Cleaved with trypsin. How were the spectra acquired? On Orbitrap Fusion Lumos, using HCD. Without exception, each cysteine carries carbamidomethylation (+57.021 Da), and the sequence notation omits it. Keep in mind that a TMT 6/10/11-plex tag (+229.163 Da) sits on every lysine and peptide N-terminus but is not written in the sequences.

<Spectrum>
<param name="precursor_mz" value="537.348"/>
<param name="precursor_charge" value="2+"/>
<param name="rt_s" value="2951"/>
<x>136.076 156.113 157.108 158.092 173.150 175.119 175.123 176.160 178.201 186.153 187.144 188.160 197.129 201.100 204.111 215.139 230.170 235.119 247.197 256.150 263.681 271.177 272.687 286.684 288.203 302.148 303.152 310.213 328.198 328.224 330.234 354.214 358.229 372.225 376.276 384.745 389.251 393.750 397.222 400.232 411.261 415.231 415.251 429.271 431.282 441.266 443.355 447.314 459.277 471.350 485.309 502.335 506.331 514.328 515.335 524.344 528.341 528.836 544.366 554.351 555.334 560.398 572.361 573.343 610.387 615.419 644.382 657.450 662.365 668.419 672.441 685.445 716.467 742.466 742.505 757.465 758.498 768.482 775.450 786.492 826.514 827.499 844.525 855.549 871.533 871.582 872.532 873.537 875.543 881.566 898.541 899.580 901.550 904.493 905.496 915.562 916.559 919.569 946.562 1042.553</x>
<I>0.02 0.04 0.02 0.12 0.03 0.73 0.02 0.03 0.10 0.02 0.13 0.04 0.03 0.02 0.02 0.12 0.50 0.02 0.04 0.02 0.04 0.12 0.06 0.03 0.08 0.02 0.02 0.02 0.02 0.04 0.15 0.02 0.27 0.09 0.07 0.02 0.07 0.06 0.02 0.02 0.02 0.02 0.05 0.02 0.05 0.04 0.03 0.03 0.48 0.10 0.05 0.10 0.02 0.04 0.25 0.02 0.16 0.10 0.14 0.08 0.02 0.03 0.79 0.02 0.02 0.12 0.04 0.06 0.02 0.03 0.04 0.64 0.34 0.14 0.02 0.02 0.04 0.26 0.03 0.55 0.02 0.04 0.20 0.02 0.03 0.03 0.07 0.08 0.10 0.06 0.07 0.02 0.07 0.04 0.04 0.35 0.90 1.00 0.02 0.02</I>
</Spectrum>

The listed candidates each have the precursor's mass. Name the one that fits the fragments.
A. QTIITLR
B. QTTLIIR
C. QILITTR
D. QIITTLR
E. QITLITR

Option A.

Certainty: near certain
Interpreted peaks: y1-H2O = 157.108, y1-NH3 = 158.092, y1 = 175.119, int TI-CO = 187.144, int TI-H2O = 197.129, int TI = 215.139, whole tag = 230.170, y2-NH3 = 271.177, y2 = 288.203, int TII-H2O = 310.213, int TII = 328.224, a1 = 330.234, b1 = 358.229, y3-NH3 = 372.225, y3 = 389.251, int TIIT = 429.271, a2 = 431.282, b2-H2O = 441.266, b2 = 459.277, y4-NH3 = 485.309, y4 = 502.335, p-H2O²⁺ = 528.341, p-NH3²⁺ = 528.836, a3 = 544.366, b3-H2O = 554.351, b3-NH3 = 555.334, b3 = 572.361, y5 = 615.419, a4 = 657.450, b4-NH3 = 668.419, b4 = 685.445, y6 = 716.467, a5 = 758.498, b5-H2O = 768.482, b5 = 786.492, a6 = 871.582, b6-H2O = 881.566, b6 = 899.580